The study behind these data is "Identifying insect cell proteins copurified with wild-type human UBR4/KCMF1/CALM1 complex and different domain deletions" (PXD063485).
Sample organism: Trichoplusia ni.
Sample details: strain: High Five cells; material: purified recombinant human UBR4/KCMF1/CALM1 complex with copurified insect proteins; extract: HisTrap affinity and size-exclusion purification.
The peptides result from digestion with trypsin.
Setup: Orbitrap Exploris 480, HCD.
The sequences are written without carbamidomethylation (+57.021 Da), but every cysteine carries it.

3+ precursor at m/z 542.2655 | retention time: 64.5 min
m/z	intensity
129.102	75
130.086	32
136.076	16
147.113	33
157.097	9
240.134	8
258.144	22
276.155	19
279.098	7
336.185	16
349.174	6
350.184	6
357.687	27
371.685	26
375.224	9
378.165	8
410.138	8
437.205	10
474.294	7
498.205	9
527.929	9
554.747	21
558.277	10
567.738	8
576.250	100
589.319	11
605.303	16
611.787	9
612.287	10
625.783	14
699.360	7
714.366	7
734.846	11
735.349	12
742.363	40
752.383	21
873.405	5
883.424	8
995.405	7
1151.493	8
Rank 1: [Carbamyl]-IYREHMYDVVEK
Match confidence: 0.90
PTMs: carbamylation on the N-terminus | Mass error: +1.9 ppm | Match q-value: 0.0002 | Organism: Trichoplusia ni | Order not shown by the fragments: Y2-E4
Interpreted peaks: a1 (129.102); y1-NH3 (130.086); immonium Y (136.076); y1 (147.113); b1 (157.097); y2-H2O (258.144); y2 (276.155); YD internal (279.098); b5²⁺ (371.685); y3 (375.224); YDV internal (378.165); MYD internal (410.138); b6²⁺ (437.205); y4 (474.294); b8-NH3²⁺ (567.738); b8²⁺ (576.250); y5 (589.319); b4 (605.303); b9²⁺ (625.783); a5 (714.366); y11²⁺ (734.846); y6-NH3 (735.349); b5 (742.363); y6 (752.383); b6 (873.405); y7 (883.424); b8 (1151.493)